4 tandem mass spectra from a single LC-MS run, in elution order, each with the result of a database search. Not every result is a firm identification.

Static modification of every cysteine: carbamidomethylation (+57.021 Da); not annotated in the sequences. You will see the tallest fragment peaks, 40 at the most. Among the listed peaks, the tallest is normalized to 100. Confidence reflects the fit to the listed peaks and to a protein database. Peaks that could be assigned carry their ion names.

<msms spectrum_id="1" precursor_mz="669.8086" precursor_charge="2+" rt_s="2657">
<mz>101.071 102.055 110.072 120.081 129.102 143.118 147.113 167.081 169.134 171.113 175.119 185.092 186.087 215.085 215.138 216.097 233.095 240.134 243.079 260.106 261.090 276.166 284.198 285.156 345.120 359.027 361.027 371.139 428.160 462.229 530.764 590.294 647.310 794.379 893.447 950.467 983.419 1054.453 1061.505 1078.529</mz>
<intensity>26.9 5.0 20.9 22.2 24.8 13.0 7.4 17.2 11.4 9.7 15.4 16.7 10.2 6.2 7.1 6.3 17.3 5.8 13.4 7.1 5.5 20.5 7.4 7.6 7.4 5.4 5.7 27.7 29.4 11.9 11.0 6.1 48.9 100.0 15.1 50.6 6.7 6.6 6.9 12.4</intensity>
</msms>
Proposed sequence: none found

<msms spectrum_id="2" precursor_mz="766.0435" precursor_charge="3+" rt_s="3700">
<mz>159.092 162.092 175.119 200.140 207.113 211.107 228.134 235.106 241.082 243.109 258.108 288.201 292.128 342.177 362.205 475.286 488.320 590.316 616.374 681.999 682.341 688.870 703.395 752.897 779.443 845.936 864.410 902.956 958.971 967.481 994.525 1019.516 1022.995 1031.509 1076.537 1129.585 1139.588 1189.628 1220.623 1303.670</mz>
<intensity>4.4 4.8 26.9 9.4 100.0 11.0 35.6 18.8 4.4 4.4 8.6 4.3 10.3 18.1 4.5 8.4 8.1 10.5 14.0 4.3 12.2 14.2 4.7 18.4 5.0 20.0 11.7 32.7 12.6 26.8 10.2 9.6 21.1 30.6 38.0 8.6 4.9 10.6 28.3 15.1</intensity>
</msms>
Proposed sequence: unidentified

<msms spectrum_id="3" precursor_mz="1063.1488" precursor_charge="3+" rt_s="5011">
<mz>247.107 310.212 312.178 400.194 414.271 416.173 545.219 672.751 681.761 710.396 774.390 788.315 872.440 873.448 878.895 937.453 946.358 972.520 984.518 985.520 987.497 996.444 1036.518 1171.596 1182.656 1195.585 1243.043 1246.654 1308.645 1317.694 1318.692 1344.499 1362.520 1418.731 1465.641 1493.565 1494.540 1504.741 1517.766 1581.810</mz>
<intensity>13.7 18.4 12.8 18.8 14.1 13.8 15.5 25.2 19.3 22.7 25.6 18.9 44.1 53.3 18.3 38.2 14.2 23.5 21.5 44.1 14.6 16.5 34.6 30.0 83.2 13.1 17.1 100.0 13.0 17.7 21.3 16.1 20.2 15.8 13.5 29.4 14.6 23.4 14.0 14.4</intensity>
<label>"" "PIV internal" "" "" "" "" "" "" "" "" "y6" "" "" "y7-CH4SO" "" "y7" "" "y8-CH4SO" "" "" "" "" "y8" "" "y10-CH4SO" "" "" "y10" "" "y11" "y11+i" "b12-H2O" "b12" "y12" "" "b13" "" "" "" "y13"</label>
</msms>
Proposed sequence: MFN[Ammonia-loss]EPQGCGEQTMIYTAPIVYGM[Oxidation]YFLK
Assignment confidence: 20%
Other possibilities: MFNEPQGCGEQ[Ammonia-loss]TMIYTAPIVYGM[Oxidation]YFLK - 5%; MFNEPQ[Ammonia-loss]GCGEQTMIYTAPIVYGM[Oxidation]YFLK - 5%
Same sequence; the site is what is uncertain.

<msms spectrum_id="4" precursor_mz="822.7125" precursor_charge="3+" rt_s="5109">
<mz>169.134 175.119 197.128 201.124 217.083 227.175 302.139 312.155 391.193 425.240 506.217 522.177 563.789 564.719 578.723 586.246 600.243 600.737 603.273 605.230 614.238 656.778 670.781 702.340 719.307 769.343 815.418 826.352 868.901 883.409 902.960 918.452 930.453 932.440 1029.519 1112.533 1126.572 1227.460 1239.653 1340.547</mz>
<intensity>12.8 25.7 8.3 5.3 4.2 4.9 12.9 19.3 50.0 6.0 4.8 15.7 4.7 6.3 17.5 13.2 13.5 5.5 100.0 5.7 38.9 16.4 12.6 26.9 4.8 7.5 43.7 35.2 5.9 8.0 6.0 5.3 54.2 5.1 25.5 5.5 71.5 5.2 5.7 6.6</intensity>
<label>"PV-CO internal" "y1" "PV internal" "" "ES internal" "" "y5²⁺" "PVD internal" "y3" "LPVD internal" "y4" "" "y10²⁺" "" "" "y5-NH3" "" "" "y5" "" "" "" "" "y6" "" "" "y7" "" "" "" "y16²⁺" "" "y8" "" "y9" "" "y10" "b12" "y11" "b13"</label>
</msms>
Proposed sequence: GGESDSETIELALPVDLVPDSER, carrying a calcium ion in place of two protons (+37.947 Da) at an undetermined site
Assignment confidence: 90%

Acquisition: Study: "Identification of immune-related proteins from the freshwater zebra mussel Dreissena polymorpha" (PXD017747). The sample under study is from Dreissena polymorpha. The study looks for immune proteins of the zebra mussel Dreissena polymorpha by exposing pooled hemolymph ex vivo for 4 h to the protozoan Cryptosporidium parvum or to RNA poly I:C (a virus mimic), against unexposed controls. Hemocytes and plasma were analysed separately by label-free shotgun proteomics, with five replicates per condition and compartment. Enzyme: trypsin. MS/MS acquired on Q Exactive HF.